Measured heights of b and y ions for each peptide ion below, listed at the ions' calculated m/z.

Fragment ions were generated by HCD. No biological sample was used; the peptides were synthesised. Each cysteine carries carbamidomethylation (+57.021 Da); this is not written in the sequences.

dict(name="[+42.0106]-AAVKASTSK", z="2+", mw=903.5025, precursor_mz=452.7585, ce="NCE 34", ions=[
    (147.113, 370, "y1+"),
    (185.092, 550, "b2+"),
    (234.145, 230, "y2+"),
    (242.150, 10, "b5++"),
    (284.160, 220, "b3+"),
    (311.182, 190, "y6++"),
    (335.193, 110, "y3+"),
    (360.716, 220, "y7++"),
    (396.235, 300, "y8++"),
    (422.225, 220, "y4+"),
    (483.293, 90, "b5+"),
    (493.262, 750, "y5+"),
    (570.325, 50, "b6+"),
    (621.357, 1000, "y6+"),
    (720.425, 270, "y7+"),
    (791.462, 180, "y8+")
])

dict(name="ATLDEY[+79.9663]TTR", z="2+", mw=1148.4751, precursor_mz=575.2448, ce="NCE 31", ions=[
    (173.092, 180, "b2+"),
    (175.119, 50, "y1+"),
    (276.167, 30, "y2+"),
    (375.147, 20, "y5++"),
    (377.214, 60, "y3+"),
    (401.203, 20, "b4+"),
    (432.660, 40, "y6++"),
    (489.202, 120, "y7++"),
    (539.726, 20, "y8++"),
    (620.244, 190, "y4+"),
    (749.287, 330, "y5+"),
    (864.313, 1000, "y6+"),
    (977.398, 420, "y7+"),
    (1078.445, 20, "y8+")
])

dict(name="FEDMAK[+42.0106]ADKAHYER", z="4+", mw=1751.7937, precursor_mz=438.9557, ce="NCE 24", ions=[
    (175.119, 50, "y1+"),
    (234.116, 20, "y3++"),
    (277.118, 170, "b2+"),
    (302.646, 30, "y4++"),
    (387.200, 100, "y9+++"),
    (392.145, 50, "b3+"),
    (402.212, 130, "y6++"),
    (410.879, 140, "y10+++"),
    (429.533, 20, "b11+++"),
    (454.559, 160, "y11+++"),
    (459.725, 120, "y7++"),
    (467.225, 120, "y3+"),
    (492.902, 1000, "y12+++"),
    (495.244, 560, "y8++"),
    (535.916, 340, "y13+++"),
    (580.296, 310, "y9++"),
    (594.223, 20, "b5+"),
    (604.284, 50, "y4+"),
    (615.815, 540, "y10++"),
    (675.321, 60, "y5+"),
    (681.335, 80, "y11++"),
    (738.849, 30, "y12++")
])

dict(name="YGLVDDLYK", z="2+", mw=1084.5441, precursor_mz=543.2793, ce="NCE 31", ions=[
    (147.113, 100, "y1+"),
    (221.092, 530, "b2+"),
    (310.176, 270, "y2+"),
    (334.176, 220, "b3+"),
    (423.260, 150, "y3+"),
    (433.245, 30, "b4+"),
    (538.287, 190, "y4+"),
    (653.314, 580, "y5+"),
    (663.298, 20, "b6+"),
    (752.383, 810, "y6+"),
    (776.383, 30, "b7+"),
    (865.467, 370, "y7+"),
    (922.488, 1000, "y8+")
])

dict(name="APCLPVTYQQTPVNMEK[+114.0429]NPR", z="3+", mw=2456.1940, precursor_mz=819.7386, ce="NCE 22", ions=[
    (169.097, 30, "b2+"),
    (272.172, 60, "y2+"),
    (329.128, 130, "b3+"),
    (386.215, 50, "y3+"),
    (442.212, 310, "b4+"),
    (501.743, 30, "y7++"),
    (599.803, 380, "y9++"),
    (628.353, 60, "y4+"),
    (638.333, 70, "b6+"),
    (650.327, 80, "y10++"),
    (714.357, 50, "y11++"),
    (739.381, 60, "b7+"),
    (757.395, 60, "y5+"),
    (778.386, 50, "y12++"),
    (859.918, 60, "y13++"),
    (888.436, 60, "y6+"),
    (902.444, 60, "b8+"),
    (910.441, 60, "y14++"),
    (959.976, 20, "y15++"),
    (1002.479, 120, "y7+"),
    (1008.502, 1000, "y16++"),
    (1030.503, 60, "b9+"),
    (1065.044, 120, "y17++"),
    (1093.522, 40, "b18++"),
    (1101.547, 30, "y8+"),
    (1145.059, 110, "y18++"),
    (1158.561, 50, "b10+"),
    (1198.600, 360, "y9+"),
    (1259.609, 150, "b11+"),
    (1299.647, 60, "y10+"),
    (1427.706, 20, "y11+"),
    (1455.730, 20, "b13+")
])

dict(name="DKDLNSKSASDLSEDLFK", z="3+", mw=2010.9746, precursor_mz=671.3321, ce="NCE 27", ions=[
    (147.113, 150, "y1+"),
    (244.129, 140, "b2+"),
    (294.181, 120, "y2+"),
    (359.156, 170, "b3+"),
    (401.209, 120, "b7++"),
    (407.265, 90, "y3+"),
    (426.229, 70, "y7++"),
    (444.725, 80, "b8++"),
    (472.240, 330, "b4+"),
    (480.243, 130, "b9++"),
    (522.292, 110, "y4+"),
    (523.759, 80, "b10++"),
    (581.273, 250, "b11++"),
    (606.293, 60, "y11++"),
    (637.815, 120, "b12++"),
    (651.335, 200, "y5+"),
    (681.331, 40, "b13++"),
    (738.367, 1000, "y6+"),
    (770.878, 150, "y14++"),
    (801.410, 110, "b7+"),
    (803.366, 140, "b15++"),
    (827.420, 70, "y15++"),
    (851.451, 410, "y7+"),
    (859.908, 60, "b16++"),
    (884.934, 140, "y16++"),
    (888.442, 110, "b8+"),
    (933.442, 30, "b17++"),
    (959.479, 80, "b9+"),
    (966.478, 380, "y8+"),
    (1053.510, 840, "y9+"),
    (1124.547, 230, "y10+"),
    (1161.538, 60, "b11+"),
    (1211.579, 190, "y11+")
])

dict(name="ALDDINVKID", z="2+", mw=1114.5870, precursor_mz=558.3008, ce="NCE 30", ions=[
    (134.045, 80, "y1+"),
    (185.128, 790, "b2+"),
    (247.129, 180, "y2+"),
    (300.155, 250, "b3+"),
    (375.224, 680, "y3+"),
    (415.182, 380, "b4+"),
    (474.292, 160, "y4+"),
    (522.782, 40, "y9++"),
    (528.266, 60, "b5+"),
    (588.335, 460, "y5+"),
    (642.309, 60, "b6+"),
    (701.419, 190, "y6+"),
    (741.378, 150, "b7+"),
    (816.446, 280, "y7+"),
    (869.473, 40, "b8+"),
    (931.473, 1000, "y8+"),
    (982.557, 40, "b9+"),
    (1044.557, 40, "y9+")
])

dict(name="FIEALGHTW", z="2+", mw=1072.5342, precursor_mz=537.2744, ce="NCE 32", ions=[
    (205.097, 150, "y1+"),
    (261.160, 510, "b2+"),
    (306.145, 140, "y2+"),
    (307.158, 40, "y5++"),
    (390.202, 160, "b3+"),
    (443.204, 260, "y3+"),
    (461.239, 80, "b4+"),
    (500.225, 340, "y4+"),
    (613.309, 270, "y5+"),
    (684.346, 410, "y6+"),
    (813.389, 1000, "y7+"),
    (926.473, 100, "y8+")
])

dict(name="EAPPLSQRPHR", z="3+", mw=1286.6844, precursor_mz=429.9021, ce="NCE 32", ions=[
    (175.119, 120, "y1+"),
    (201.087, 10, "b2+"),
    (347.199, 10, "y5++"),
    (390.715, 80, "y6++"),
    (409.231, 40, "y3+"),
    (447.257, 100, "y7++"),
    (495.783, 1000, "y8++"),
    (544.310, 310, "y9++")
])

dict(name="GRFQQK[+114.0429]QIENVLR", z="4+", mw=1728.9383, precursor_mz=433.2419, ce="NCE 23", ions=[
    (175.119, 160, "y1+"),
    (194.139, 50, "y3++"),
    (214.130, 70, "b2+"),
    (245.132, 70, "b4++"),
    (251.161, 60, "y4++"),
    (287.156, 30, "b6+++"),
    (288.203, 860, "y2+"),
    (309.161, 110, "b5++"),
    (329.842, 40, "b7+++"),
    (361.198, 80, "b3+"),
    (372.224, 30, "y6++"),
    (387.271, 360, "y3+"),
    (410.551, 30, "b9+++"),
    (414.570, 40, "y9+++"),
    (430.230, 200, "b6++"),
    (489.257, 240, "b4+"),
    (494.260, 400, "b7++"),
    (501.314, 1000, "y4+"),
    (506.279, 90, "y11+++"),
    (550.802, 270, "b8++"),
    (557.322, 220, "y8++"),
    (615.323, 140, "b9++"),
    (617.315, 270, "b5+"),
    (630.357, 210, "y5+"),
    (672.344, 260, "b10++"),
    (743.441, 90, "y6+"),
    (859.453, 50, "b6+"),
    (871.500, 40, "y7+")
])

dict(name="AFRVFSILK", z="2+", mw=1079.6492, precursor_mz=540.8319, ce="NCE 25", ions=[
    (147.113, 600, "y1+"),
    (219.113, 40, "b2+"),
    (260.197, 360, "y2+"),
    (354.695, 30, "b6++"),
    (373.281, 30, "y3+"),
    (375.214, 30, "b3+"),
    (411.237, 60, "b7++"),
    (460.313, 50, "y4+"),
    (467.779, 30, "b8++"),
    (607.381, 10, "y5+"),
    (621.351, 50, "b5+"),
    (706.450, 50, "y6+"),
    (708.383, 190, "b6+"),
    (821.467, 1000, "b7+"),
    (934.551, 970, "b8+")
])

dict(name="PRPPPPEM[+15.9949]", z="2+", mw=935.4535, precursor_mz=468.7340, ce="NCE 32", ions=[
    (166.053, 760, "y1+"),
    (224.637, 370, "b4++"),
    (254.161, 1000, "b2+"),
    (273.163, 420, "b5++"),
    (321.690, 120, "b6++"),
    (351.214, 190, "b3+"),
    (392.149, 270, "y3+"),
    (448.267, 120, "b4+"),
    (489.201, 380, "y4+"),
    (545.319, 190, "b5+"),
    (586.254, 90, "y5+"),
    (683.307, 270, "y6+"),
    (771.415, 560, "b7+"),
    (839.408, 50, "y7+")
])

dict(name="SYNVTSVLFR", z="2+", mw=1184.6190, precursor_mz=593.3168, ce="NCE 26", ions=[
    (175.119, 30, "y1+"),
    (251.103, 230, "b2+"),
    (322.187, 70, "y2+"),
    (365.146, 350, "b3+"),
    (435.271, 90, "y3+"),
    (464.214, 120, "b4+"),
    (468.269, 10, "y8++"),
    (534.340, 70, "y4+"),
    (565.262, 40, "b5+"),
    (621.372, 290, "y5+"),
    (722.420, 1000, "y6+"),
    (821.488, 270, "y7+"),
    (935.531, 510, "y8+")
])